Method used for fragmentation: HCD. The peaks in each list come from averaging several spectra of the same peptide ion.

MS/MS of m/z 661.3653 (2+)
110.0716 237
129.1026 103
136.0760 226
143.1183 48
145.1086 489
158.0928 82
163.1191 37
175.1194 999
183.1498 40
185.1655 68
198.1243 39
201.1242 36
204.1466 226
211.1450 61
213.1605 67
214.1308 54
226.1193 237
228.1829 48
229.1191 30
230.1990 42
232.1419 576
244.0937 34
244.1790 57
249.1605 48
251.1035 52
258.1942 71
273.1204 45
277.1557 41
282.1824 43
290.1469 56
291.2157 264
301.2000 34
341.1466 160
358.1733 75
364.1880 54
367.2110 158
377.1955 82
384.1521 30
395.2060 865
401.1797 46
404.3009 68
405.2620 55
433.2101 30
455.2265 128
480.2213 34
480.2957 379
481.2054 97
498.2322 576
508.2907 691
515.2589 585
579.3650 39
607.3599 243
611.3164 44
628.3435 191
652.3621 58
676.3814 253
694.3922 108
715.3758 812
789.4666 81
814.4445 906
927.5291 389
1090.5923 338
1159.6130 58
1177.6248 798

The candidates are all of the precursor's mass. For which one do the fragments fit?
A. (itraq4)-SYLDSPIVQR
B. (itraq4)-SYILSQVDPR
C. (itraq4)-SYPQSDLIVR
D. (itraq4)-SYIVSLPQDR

Answer: D

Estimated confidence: 0.99
Marked peaks: immonium Y at 136.08, cleaved tag at 145.11, y1-NH3 at 158.09, y1 at 175.12, LP-CO internal at 183.15, IV-CO internal at 185.17, PQ-CO internal at 198.12, SL internal at 201.12, a1 at 204.15, LP internal at 211.15, IV internal at 213.16, PQ internal at 226.12, b1 at 232.14, QD internal at 244.09, YI-CO internal at 249.16, y2-NH3 at 273.12, YI internal at 277.16, y2 at 290.15, PQD internal at 341.15, a2 at 367.21, b2-H2O at 377.20, b2 at 395.21, y3-NH3 at 401.18, a3 at 480.30, y4-NH3 at 498.23, b3 at 508.29, y4 at 515.26, a4 at 579.37, b4 at 607.36, y5-NH3 at 611.32, y5 at 628.34, prec-H2O++ at 652.36, b5-H2O at 676.38, b5 at 694.39, y6 at 715.38, b6-H2O at 789.47, y7 at 814.44, y8 at 927.53, y9 at 1090.59